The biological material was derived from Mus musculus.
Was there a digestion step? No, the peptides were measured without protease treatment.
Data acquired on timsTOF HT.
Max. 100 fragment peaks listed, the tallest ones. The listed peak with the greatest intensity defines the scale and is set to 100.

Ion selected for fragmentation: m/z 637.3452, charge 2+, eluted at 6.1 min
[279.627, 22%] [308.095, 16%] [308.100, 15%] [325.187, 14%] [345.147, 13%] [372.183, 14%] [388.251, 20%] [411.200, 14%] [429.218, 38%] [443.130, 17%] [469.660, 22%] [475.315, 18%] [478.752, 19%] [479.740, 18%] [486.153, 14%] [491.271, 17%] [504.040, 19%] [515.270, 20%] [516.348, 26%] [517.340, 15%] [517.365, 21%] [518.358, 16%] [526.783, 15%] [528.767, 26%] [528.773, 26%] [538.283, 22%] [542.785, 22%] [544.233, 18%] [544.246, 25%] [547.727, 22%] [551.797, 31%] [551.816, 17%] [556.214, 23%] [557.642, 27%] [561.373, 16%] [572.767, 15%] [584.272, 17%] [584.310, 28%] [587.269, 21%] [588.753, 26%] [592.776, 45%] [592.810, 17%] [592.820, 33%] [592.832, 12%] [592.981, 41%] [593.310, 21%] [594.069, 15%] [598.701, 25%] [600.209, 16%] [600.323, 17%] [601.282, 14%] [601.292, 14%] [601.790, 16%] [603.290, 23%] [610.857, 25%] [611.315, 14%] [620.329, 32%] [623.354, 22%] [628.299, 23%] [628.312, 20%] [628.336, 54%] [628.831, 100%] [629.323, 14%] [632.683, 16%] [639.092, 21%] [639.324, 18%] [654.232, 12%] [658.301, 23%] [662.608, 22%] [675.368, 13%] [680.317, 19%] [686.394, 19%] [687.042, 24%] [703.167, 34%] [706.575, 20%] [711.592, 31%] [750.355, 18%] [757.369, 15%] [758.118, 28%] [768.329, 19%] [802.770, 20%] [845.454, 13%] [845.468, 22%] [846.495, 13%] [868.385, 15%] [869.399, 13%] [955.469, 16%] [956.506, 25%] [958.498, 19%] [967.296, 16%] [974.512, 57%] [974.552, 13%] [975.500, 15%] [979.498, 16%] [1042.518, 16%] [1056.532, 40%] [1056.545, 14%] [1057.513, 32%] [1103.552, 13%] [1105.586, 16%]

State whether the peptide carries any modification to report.
Nope.

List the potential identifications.
GNKEDVDKAVKA [high, 99%]

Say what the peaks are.
  388.251 y4
  516.348 y5
  845.468 y8
  974.512 y9
  551.816 y10 2+
  544.233 b5
  1056.532 b10
  528.767 b10 2+
  592.820 b11 2+
  956.506 y9-H2O
  478.752 y9-H2O 2+
  600.323 y11-NH3 2+
  411.200 b4-H2O
  869.399 b8-NH3
  584.310 b11-NH3 2+
  628.336 prec-H2O 2+
  628.831 prec-NH3 2+
  372.183 NKE internal

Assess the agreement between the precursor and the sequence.
Error in ppm: +6.6 (calculated m/z 637.3410).

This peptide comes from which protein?
Aldehyde dehydrogenase, mitochondrial (Aldh2, P47738), residues 73 to 84.